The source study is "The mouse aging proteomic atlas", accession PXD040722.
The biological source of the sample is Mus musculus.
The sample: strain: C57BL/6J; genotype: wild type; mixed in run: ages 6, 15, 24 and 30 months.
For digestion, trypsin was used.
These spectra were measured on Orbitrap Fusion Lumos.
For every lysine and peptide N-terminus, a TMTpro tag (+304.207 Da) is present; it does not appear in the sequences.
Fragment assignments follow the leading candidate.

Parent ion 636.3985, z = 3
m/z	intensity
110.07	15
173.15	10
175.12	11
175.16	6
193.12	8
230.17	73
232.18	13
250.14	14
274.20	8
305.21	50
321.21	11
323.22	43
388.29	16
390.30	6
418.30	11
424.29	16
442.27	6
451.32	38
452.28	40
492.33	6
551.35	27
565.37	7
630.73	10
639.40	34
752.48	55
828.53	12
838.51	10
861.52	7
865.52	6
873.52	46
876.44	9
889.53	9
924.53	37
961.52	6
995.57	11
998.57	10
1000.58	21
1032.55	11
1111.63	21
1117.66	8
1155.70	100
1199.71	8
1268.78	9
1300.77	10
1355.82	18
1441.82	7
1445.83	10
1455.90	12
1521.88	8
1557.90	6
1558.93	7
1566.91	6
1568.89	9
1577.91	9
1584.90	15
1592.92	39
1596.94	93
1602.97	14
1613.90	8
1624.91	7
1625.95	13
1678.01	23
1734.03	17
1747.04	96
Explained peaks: {"y1 +K": 451.32, "y3 +ST": 639.40, "y4 +I": 752.48, "y6 +GD": 924.53, "y8 +VK": 1455.90, "b1 +F": 452.28, "b2 +V": 551.35, "b3(2+) +K": 492.33, "b5 +GD": 1155.70, "b6 +I": 1268.78, "b7 +S": 1355.82, "a1": 424.29, "p-NH3(3+)": 630.73, "cleaved tag": 305.21}
Candidate peptides:
- FVKGDISTK	very high
Monoisotopic mass: 1906.1709 Da
Explained intensity: 35%
Backbone bonds with an ion: 7 of 8
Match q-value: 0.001